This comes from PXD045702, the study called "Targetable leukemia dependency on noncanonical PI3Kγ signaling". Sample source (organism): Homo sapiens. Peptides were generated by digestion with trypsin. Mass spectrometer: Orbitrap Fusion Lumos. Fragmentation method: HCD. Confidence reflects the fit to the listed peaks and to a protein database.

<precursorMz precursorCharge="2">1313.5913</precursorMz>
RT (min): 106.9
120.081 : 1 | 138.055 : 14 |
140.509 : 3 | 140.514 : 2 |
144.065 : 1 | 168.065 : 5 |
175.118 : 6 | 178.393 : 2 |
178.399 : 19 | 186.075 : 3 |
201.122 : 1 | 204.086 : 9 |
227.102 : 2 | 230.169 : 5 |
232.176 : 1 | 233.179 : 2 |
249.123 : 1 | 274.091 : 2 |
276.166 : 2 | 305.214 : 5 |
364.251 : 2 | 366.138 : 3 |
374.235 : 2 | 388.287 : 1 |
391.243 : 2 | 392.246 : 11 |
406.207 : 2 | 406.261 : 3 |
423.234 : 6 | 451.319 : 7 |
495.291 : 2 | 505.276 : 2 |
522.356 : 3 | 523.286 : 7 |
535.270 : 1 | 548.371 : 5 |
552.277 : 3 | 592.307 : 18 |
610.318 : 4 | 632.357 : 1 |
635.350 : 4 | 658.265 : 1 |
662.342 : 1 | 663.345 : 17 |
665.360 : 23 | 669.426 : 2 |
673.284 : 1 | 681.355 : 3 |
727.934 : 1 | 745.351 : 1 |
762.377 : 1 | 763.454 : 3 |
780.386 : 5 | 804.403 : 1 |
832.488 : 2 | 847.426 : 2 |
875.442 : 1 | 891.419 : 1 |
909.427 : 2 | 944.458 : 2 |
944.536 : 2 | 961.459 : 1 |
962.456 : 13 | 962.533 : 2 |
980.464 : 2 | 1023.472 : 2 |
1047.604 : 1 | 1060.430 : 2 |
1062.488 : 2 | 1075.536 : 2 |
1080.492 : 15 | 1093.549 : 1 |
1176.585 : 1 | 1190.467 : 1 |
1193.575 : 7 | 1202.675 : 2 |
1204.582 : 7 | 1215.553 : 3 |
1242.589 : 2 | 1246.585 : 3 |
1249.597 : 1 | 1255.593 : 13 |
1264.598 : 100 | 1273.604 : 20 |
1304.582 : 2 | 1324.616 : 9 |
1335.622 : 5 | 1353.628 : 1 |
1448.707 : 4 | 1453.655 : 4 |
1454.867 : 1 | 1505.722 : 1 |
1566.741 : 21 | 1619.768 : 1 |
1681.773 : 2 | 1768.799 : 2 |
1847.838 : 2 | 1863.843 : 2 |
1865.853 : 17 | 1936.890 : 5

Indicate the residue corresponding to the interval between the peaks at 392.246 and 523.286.
The residue mass of methionine (M) is 131.040, which matches the gap of 131.040.

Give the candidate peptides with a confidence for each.
[TMTpro]-SMS[Phospho]APSDLEMIGNEDLEFTR
Confidence: very high, 98%
Competing matches: none

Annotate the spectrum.
y(1) 175.118
y(2) 276.166
y(3) 423.234
y(4) 552.277
y(5) 665.360
y(6) 780.386
y(7) 909.427
y(8) 1023.472
y(9) 1080.492
y(10) 1193.575
y(11) 1324.616
y(12) 1453.655
y(13) 1566.741
y(14) 1681.773
y(15) 1768.799
y(16) 1865.853
y(17) 1936.890
b(1) 392.246
b(2) 523.286
b(7) 1060.430
y(3)-NH3 406.207
y(6)-H2O 762.377
y(7)-H2O 891.419
y(9)-H2O 1062.488
y(16)-H2O 1847.838
b(2)-H2O 505.276
b(3)-H3PO4 592.307
b(4)-H3PO4 663.345
b(6)-H3PO4 847.426
b(7)-H3PO4 962.456
b(8)-H3PO4 1075.536
b(9)-H3PO4 1204.582
b(10)-H3PO4 1335.622
b(11)-H3PO4 1448.707
b(12)-H3PO4 1505.722
b(13)-H3PO4 1619.768
b(15)-H3PO4 1863.843
a(1) 364.251
a(2) 495.291
precursor-H3PO4++ 1264.598
precursor-H2O++ 1304.582
internal FT 249.123
internal PSDLEM 673.284
Imm-F 120.081
whole tag 305.214